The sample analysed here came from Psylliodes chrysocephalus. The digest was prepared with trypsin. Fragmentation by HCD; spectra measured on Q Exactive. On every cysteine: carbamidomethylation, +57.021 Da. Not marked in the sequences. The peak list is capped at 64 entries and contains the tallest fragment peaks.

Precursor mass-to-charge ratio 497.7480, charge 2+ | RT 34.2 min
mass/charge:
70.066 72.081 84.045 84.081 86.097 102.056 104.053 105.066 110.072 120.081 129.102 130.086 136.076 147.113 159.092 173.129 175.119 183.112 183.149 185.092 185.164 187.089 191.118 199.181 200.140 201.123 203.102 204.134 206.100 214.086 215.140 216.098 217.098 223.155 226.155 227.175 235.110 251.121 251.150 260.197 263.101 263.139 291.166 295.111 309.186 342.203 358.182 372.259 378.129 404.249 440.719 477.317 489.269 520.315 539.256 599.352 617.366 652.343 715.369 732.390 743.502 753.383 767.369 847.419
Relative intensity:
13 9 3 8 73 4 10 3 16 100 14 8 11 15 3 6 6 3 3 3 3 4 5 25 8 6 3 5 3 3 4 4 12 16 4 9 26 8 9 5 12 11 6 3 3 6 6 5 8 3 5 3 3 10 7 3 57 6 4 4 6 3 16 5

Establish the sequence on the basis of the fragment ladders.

The precursor, m/z 497.7480 with charge state 2+, has neutral mass 993.481 Da.

The y series goes from the C-terminus, and its starting value is water plus a proton (19.018):
y1 147.113: +128.095 = K
y2 260.197: +113.084 = L/I
y4 520.315: +260.118 = a gap (could be L/I + M(+15.99), or P + Y, in either order)
y5 617.366: +97.051 = P
y6 732.390: +115.024 = D
y7 847.419: +115.029 = D
From the final y ion to the full peptide (MH+): 147.07 = F

Take a proton (1.007) as the start and read the b series from the N-terminus:
b2 263.101: +262.094 = a gap (could be D + F, or M + M, in either order)
b3 378.129: +115.028 = D

Reading, N- to C-terminus: FDDP<gap 260.118>LK (unresolved stretches are given as masses). Each L may be isoleucine.

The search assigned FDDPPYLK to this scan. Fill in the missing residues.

260.118 Da is PY, whose residues add up to 260.116.
Its calculated mass is 993.481 Da, and the precursor gives 993.481.

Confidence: high, 99%
Fragment assignments: 70.066 is Imm-P, 84.081 is Imm-K-17, 86.097 is Imm-L/I, 120.081 is Imm-F, 129.102 is y1-18, 130.086 is y1-17, 136.076 is Imm-Y, 147.113 is y1, 235.110 is a2, 260.197 is y2, 263.101 is b2, 309.186 is y5^2+, 358.182 is y6-17^2+, 378.129 is b3, 520.315 is y4, 617.366 is y5, 715.369 is y6-17, 732.390 is y6, 847.419 is y7